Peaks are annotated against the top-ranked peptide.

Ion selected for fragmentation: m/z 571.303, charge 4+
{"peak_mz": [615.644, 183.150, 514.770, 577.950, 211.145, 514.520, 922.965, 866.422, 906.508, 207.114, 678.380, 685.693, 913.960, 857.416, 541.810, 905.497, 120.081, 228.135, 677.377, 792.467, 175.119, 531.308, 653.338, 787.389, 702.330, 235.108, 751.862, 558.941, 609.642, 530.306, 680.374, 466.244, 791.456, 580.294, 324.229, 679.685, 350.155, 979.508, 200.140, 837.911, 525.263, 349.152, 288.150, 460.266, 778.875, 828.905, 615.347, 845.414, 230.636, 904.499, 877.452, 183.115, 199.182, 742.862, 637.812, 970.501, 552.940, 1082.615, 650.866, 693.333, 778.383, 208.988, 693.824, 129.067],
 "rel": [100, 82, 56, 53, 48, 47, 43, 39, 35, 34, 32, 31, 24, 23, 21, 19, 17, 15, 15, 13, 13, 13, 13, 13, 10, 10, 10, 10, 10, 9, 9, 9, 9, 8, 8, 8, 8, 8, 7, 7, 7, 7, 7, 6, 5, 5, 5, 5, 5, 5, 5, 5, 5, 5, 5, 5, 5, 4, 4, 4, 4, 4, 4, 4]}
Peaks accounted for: 129.067 b2, 175.119 y1, 183.150 internal-IP-28, 211.145 internal-IP, 230.636 y3^2, 288.150 y4^2, 460.266 y3, 466.244 y7^2, 525.263 y13^3, 558.941 y14^3, 577.950 y15^3, 580.294 y9^2, 615.644 y16^3, 637.812 y10^2, 693.333 y11-18^2, 693.824 y11-17^2, 702.330 y11^2, 742.862 y12-18^2, 751.862 y12^2, 778.383 y13-18^2, 778.875 y13-17^2, 787.389 y13^2, 828.905 y14-18^2, 837.911 y14^2, 857.416 y15-18^2, 866.422 y15^2, 913.960 y16-18^2, 922.965 y16^2
Peptide candidates:
1. AGIPVLGTAVEDIDRAEDRER, 99%
Mods: none; Molecular formula: C95H160N30O35; Matched intensity: 52%; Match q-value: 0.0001; From protein: Carbamoyl phosphate synthase large chain (carB, A0A6N7IS69); Order not shown by the fragments: A1-G2, I3-V5, I13-D14, R15-E17, R19-E20

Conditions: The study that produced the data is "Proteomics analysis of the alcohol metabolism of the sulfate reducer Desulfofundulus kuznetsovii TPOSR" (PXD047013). In terms of species, the sample is from Desulfofundulus sp. TPOSR. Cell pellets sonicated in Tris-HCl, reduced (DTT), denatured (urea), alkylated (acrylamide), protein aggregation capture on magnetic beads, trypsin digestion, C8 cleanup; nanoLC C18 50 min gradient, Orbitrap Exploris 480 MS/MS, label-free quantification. Recorded for this sample: strain: TPOSR (DSM 110707); genome: GCF_011393055.1; material: cells; treatment: lactate (20 mM) as electron donor; time: mid-exponential phase. The protein sample was treated with trypsin for digestion. Instrument and fragmentation method: Orbitrap Exploris 480, HCD.